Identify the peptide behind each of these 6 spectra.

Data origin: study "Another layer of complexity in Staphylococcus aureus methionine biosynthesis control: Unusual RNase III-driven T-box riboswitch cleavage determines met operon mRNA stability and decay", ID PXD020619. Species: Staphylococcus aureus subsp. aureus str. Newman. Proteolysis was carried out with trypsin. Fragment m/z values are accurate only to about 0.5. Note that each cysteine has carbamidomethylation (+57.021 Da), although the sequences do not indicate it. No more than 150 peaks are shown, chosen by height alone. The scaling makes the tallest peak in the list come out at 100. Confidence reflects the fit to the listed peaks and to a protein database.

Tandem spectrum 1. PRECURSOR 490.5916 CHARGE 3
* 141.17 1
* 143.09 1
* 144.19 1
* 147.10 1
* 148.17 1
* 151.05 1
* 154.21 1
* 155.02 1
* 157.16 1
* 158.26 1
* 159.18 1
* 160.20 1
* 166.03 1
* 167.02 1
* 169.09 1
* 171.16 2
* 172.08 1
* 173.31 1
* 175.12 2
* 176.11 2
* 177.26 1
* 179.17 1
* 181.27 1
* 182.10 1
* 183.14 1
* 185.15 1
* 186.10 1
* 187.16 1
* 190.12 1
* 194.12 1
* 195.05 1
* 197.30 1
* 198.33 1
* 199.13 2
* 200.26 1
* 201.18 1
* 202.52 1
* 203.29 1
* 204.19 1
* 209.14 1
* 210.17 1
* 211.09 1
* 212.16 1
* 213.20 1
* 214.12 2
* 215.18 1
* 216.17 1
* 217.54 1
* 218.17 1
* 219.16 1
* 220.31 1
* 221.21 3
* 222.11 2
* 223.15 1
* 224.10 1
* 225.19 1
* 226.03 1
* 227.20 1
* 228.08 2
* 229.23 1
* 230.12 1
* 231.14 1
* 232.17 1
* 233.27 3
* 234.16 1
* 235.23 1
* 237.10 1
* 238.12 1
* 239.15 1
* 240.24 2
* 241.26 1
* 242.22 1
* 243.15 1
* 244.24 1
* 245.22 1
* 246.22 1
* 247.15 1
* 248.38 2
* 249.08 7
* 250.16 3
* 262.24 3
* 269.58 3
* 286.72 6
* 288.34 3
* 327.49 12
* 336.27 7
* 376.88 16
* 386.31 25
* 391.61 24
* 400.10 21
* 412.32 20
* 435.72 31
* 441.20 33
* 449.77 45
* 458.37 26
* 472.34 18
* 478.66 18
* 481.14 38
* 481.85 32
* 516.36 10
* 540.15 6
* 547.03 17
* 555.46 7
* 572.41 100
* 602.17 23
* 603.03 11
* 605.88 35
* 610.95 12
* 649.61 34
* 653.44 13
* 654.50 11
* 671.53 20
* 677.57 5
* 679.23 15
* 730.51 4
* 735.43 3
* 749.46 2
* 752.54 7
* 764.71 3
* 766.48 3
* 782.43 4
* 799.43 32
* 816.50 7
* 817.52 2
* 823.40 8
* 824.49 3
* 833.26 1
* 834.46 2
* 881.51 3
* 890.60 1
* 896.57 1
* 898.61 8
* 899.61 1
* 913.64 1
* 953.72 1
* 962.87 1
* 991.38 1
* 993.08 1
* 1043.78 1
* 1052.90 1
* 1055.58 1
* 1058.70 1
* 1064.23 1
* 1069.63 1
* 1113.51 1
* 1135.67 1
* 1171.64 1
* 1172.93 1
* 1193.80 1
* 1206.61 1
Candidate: GGYHNGNVVNGILR
Reliability: fairly confident
Not ruled out: none found
PTMs: none; Formula: C63H100N22O19; Explained intensity: 37%
Annotation: 572.41 = y5; 449.77 = b9^2; 799.43 = b8; 458.37 = y4; 391.61 = b8-H2O^2 or b8-NH3^2; 400.10 = b8^2; 671.53 = y6; 653.44 = y6-H2O; 898.61 = b9; 555.46 = y5-NH3; 336.27 = y6^2; 286.72 = y5^2; 782.43 = b8-NH3; 288.34 = y2; 881.51 = b9-NH3; 899.61 = b9+i

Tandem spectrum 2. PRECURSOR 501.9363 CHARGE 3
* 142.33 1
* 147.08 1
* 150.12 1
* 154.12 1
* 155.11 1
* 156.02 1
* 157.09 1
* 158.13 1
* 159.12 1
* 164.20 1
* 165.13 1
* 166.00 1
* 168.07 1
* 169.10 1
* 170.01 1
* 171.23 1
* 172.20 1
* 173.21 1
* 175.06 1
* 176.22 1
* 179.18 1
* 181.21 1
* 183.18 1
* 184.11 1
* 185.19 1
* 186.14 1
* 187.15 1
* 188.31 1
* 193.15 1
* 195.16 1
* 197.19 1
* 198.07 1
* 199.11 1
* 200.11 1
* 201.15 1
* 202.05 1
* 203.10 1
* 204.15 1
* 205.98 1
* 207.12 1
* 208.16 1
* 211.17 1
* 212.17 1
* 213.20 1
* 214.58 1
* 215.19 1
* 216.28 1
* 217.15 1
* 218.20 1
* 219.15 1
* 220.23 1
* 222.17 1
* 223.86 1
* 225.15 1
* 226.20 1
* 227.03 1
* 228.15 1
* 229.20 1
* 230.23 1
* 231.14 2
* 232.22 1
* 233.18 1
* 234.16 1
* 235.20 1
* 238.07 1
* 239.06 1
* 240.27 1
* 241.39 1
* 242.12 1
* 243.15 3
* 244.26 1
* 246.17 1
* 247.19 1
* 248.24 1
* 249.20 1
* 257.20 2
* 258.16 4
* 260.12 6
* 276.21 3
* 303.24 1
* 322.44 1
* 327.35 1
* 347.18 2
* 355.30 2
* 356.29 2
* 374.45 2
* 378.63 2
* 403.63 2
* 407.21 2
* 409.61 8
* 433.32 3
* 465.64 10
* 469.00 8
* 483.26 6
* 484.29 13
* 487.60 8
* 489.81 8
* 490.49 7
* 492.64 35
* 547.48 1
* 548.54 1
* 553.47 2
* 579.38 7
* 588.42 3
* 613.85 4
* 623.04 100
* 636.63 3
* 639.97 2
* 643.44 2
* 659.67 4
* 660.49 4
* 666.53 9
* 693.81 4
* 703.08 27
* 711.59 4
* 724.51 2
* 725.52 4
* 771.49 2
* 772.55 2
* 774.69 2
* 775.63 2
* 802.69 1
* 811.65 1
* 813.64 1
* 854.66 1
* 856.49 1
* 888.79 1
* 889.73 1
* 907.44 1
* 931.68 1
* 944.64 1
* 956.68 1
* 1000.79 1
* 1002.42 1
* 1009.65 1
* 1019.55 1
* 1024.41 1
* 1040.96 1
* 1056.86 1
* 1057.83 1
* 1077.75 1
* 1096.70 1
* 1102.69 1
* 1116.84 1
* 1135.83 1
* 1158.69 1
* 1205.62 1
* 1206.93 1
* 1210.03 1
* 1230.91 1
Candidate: VCSTNEGLLNIKR
Reliability: confident
Not ruled out: none found
PTMs: only the fixed ones; Formula: C62H110N20O21S; Explained intensity: 47%
Annotation: 623.04 = y11^2; 703.08 = y12^2; 409.61 = y11-H2O^3; 487.60 = b9^2; 469.00 = y12^3; 579.38 = y10^2; 260.12 = b2; 613.85 = y11-H2O^2; 693.81 = y12-H2O^2; 643.44 = y5

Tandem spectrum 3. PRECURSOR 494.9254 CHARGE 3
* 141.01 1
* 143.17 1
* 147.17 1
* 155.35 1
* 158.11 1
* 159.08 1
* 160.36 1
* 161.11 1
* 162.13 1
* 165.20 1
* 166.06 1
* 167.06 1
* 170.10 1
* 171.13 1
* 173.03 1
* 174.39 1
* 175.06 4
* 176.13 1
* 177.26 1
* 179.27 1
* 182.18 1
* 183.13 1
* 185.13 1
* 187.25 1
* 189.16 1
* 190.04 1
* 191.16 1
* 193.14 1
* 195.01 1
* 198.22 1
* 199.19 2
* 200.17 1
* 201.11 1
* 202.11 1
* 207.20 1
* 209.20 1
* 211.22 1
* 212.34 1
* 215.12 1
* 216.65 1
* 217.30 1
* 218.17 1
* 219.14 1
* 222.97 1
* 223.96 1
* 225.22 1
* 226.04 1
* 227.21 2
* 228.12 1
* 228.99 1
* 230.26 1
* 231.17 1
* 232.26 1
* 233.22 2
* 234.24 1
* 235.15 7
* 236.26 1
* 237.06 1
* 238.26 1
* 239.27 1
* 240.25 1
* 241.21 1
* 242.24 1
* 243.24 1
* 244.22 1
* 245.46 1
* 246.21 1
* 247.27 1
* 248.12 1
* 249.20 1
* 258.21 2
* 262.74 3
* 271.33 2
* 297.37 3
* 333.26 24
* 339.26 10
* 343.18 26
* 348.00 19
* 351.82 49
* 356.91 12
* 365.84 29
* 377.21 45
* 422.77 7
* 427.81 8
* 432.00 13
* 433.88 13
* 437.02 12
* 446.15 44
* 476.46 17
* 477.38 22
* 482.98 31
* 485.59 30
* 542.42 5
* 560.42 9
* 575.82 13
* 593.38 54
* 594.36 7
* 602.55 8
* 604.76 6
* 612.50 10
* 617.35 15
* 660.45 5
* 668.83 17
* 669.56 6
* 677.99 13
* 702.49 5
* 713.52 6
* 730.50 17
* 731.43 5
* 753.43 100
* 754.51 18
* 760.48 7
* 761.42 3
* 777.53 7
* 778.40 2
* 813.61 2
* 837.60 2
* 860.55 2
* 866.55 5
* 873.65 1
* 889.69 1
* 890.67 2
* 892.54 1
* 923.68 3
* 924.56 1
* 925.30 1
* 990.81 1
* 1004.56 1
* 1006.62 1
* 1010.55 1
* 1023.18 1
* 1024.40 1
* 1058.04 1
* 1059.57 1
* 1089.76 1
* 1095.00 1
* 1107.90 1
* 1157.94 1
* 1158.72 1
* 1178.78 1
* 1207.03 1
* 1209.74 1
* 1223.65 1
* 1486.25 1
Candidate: KKDSTGICFIGEK
Reliability: confident
Not ruled out: none found
PTMs: only the fixed ones; Formula: C64H107N17O21S; Explained intensity: 57%
Annotation: 753.43 = y6; 593.38 = y5; 377.21 = y6^2; 446.15 = b8^2 or y4; 365.84 = b7^2; 333.26 = y3; 754.51 = y6+i; 730.50 = b7; 668.83 = b12^2 or y12-H2O^2; 617.35 = b6; 433.88 = y7^2; 677.99 = y12^2; 575.82 = b10^2; 437.02 = b8-H2O^2; 356.91 = b7-H2O^2; 560.42 = b5; 594.36 = y5+i; 713.52 = b7-NH3; 542.42 = b5-H2O; 866.55 = y7; 731.43 = b7+i; 702.49 = a7; 923.68 = y8; 297.37 = y5^2; 258.21 = y2-H2O; 924.56 = y8+i

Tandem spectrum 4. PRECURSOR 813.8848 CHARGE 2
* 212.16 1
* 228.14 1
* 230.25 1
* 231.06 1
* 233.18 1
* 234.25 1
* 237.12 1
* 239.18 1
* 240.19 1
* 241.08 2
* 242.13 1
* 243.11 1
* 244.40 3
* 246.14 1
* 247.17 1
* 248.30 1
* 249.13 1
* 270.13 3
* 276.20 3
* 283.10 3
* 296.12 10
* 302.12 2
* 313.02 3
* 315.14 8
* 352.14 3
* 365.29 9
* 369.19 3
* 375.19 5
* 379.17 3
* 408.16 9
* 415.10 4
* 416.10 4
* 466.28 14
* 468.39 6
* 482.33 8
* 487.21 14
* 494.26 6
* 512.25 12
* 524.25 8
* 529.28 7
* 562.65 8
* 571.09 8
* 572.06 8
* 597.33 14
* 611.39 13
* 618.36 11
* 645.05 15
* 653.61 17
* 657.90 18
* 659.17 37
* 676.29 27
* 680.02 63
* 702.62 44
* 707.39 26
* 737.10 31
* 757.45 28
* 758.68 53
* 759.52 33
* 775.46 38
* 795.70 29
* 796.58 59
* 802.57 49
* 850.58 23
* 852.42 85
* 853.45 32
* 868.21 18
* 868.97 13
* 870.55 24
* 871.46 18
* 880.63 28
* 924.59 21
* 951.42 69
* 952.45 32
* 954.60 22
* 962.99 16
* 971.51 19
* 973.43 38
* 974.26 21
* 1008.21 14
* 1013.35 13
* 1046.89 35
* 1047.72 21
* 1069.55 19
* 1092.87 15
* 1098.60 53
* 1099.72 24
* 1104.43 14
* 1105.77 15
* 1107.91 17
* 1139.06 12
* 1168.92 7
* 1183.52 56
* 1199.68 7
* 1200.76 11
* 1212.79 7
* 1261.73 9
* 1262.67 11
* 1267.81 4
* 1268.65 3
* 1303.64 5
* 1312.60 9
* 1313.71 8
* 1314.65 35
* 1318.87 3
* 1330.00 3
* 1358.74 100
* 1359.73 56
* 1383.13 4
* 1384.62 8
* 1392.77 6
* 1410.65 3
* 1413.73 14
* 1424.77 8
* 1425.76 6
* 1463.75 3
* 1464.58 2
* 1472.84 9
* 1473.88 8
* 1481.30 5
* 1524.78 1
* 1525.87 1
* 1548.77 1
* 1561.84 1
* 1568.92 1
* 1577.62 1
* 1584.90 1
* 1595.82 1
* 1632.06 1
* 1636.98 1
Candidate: GPNPYFVSFMGDAPK
Reliability: confident
Not ruled out: none found
PTMs: none; Formula: C76H107N17O21S; Explained intensity: 38%
Annotation: 1358.74 = y12; 852.42 = y8; 951.42 = y9; 680.02 = y12^2; 1359.73 = y12+i; 1098.60 = y10; 775.46 = b7; 853.45 = y8+i; 952.45 = y9+i; 737.10 = y13^2; 757.45 = b7-H2O; 676.29 = b6; 1099.72 = y10+i; 487.21 = y5; 512.25 = b5-NH3; 618.36 = y6; 1261.73 = y11; 1312.60 = b12; 1472.84 = y13; 315.14 = y3; 1313.71 = b12+i; 1473.88 = y13+i; 529.28 = b5; 244.40 = y2; 1463.75 = b14-NH3; 241.08 = a3; 1464.58 = b14-NH3+i

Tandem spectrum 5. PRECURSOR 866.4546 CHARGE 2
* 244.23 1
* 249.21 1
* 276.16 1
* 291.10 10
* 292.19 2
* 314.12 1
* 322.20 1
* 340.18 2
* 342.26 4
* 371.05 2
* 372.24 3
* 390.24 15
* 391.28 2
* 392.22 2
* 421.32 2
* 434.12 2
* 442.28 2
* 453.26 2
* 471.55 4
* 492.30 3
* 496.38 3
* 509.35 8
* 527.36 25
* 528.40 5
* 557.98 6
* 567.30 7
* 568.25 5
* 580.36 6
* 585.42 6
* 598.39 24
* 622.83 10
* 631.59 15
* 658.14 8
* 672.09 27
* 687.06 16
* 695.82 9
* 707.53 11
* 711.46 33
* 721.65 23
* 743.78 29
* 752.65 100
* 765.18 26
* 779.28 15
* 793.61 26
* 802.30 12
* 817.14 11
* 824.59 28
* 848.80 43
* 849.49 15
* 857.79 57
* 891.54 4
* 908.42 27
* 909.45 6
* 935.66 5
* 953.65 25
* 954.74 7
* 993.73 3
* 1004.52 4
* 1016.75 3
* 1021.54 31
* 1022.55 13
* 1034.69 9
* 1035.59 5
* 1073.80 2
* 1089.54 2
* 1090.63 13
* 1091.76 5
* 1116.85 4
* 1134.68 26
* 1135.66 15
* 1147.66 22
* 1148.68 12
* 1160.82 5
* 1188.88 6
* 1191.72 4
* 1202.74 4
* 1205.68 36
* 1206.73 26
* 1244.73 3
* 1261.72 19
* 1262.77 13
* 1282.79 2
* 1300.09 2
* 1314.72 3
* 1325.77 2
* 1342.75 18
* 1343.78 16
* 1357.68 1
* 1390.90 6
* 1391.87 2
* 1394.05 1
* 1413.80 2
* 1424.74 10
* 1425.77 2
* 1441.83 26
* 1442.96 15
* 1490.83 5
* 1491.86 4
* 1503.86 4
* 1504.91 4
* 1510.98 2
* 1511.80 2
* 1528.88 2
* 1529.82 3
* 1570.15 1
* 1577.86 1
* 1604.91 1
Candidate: VELENGHEILAHVSGK
Reliability: confident
Not ruled out: none found
PTMs: none; Formula: C75H122N22O25; Explained intensity: 79%
Annotation: 752.65 = y14^2; 857.79 = prec-H2O^2; 1205.68 = b11; 711.46 = y7; 1021.54 = b9; 824.59 = y8; 672.09 = b12^2; 908.42 = b8; 1206.73 = b11+i; 793.61 = b15^2; 1134.68 = b10; 765.18 = b14^2; 1441.83 = b13; 527.36 = y5; 953.65 = y9; 598.39 = y6; 721.65 = b13^2; 1147.66 = y11; 1261.72 = y12; 1342.75 = b12; 687.06 = y13-H2O^2; 1343.78 = b12+i; 1135.66 = b10+i; 390.24 = y4; 1442.96 = b13+i; 779.28 = b7; 631.59 = y12^2; 1022.55 = b9+i; 1090.63 = y10; 1262.77 = y12+i; 1148.68 = y11+i; 817.14 = y15^2; 1424.74 = b13-NH3; 291.10 = y3; 695.82 = y13^2; 509.35 = y5-H2O; 567.30 = b5-H2O; 954.74 = y9+i; 909.45 = b8+i; 580.36 = y6-H2O; 1390.90 = y13; 585.42 = b5; 528.40 = y5+i; 1091.76 = y10+i; 935.66 = y9-H2O; 891.54 = b8-NH3; 1004.52 = b9-NH3; 1503.86 = y14; 342.26 = b3; 1504.91 = y14+i; 372.24 = y4-H2O; 1244.73 = y12-NH3; 1314.72 = a12; 1425.77 = b13-NH3+i; 1391.87 = y13+i; 1413.80 = a13; 391.28 = y4+i; 453.26 = b4-H2O; 1528.88 = b14

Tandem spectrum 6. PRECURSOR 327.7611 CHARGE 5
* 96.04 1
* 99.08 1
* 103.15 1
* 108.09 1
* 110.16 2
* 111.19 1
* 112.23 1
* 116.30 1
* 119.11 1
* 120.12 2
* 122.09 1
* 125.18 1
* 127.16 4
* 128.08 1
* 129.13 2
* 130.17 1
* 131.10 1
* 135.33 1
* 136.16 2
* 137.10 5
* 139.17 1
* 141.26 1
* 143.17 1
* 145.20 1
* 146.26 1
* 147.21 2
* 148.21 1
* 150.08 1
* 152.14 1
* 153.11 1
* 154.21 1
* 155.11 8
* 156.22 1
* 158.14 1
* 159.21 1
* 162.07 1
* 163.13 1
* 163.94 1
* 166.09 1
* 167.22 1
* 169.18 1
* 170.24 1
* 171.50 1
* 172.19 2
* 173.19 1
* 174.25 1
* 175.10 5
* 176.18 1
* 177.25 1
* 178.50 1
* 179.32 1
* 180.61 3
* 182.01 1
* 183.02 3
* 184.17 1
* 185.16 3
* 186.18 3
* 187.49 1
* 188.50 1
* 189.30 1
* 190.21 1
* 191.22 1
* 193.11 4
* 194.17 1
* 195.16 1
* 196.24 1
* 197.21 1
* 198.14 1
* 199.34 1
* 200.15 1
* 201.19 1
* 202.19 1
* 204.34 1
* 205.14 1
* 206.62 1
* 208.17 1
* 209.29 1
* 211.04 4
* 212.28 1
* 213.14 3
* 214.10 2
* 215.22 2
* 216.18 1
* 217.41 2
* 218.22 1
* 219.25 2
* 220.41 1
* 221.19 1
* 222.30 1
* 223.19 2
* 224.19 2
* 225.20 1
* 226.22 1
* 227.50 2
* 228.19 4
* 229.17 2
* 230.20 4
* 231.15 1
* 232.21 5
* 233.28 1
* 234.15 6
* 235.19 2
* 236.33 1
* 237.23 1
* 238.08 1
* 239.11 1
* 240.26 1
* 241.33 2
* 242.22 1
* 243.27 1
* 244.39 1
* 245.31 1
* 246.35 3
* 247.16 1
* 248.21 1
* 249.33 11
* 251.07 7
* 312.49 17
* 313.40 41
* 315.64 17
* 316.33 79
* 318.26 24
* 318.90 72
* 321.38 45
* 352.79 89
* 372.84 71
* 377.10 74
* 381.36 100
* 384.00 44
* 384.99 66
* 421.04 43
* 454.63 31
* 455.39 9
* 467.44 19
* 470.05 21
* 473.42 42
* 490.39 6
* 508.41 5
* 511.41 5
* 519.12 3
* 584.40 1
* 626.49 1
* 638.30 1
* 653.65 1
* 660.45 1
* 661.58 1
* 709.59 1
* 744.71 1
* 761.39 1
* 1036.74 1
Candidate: LNFSHGSHEEHKGR
Reliability: fairly confident
Not ruled out: none found
PTMs: none; Formula: C69H103N25O22; Explained intensity: 9%
Annotation: 421.04 = y11^3; 470.05 = y12^3; 249.33 = y4^2; 490.39 = y8^2; 232.21 = y2; 175.10 = y1; 228.19 = b2; 211.04 = b2-NH3; 180.61 = y3^2; 215.22 = y2-NH3